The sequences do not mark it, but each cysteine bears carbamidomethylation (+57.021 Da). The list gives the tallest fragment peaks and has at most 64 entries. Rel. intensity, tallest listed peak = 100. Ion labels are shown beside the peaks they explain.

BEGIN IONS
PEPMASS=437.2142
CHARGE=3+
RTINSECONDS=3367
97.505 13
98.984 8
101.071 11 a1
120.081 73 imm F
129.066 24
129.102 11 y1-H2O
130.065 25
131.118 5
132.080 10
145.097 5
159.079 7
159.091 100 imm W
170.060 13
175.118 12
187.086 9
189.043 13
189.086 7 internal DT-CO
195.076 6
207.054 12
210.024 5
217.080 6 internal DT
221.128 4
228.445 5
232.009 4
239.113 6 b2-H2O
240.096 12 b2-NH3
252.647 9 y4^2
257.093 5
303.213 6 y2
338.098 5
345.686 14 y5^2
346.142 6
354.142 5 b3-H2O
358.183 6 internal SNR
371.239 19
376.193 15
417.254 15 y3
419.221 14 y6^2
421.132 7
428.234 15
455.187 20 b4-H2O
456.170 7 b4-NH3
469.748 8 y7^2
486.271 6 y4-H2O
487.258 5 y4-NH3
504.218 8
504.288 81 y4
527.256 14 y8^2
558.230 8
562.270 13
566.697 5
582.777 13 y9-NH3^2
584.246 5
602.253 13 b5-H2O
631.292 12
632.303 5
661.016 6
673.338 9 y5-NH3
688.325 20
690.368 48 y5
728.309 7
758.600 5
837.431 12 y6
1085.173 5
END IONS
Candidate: QQDTFWSNRK 0.99
Mods: none | Theoretical neutral mass: 1308.6211 Da | Bonds covered: 7 of 9 | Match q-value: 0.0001

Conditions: The study covers Leishmania tarentolae and Trypanosoma cruzi cruzi. The proteins had been digested by trypsin. The mass spectrometer was Q Exactive.